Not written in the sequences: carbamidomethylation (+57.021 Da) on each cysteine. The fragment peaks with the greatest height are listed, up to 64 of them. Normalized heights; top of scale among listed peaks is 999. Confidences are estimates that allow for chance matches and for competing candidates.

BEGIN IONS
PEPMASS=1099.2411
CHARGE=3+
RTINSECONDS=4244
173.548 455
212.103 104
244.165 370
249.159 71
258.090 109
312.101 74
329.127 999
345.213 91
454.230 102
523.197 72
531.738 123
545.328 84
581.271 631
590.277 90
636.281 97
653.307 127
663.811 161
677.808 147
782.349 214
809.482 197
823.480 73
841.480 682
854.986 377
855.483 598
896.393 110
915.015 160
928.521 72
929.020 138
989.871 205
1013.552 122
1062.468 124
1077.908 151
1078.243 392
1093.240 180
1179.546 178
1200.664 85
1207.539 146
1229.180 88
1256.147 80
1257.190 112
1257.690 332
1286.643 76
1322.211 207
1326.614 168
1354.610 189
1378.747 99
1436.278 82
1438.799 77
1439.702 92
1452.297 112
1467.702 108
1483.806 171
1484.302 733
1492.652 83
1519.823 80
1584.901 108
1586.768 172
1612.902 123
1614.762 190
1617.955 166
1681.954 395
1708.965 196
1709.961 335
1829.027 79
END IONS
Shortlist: unidentified

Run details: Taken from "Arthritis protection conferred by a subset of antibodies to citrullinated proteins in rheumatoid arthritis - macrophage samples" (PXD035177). Origin (species): Mus musculus. The sample: material: macrophage protein extract; treatment: LPS stimulation overnight; dose: 500 ng/ml LPS; extract: immunoprecipitation with biotinylated monoclonal antibody. The peptides come from proteins digested with trypsin. Which instrument and fragmentation? Orbitrap Fusion Lumos and HCD.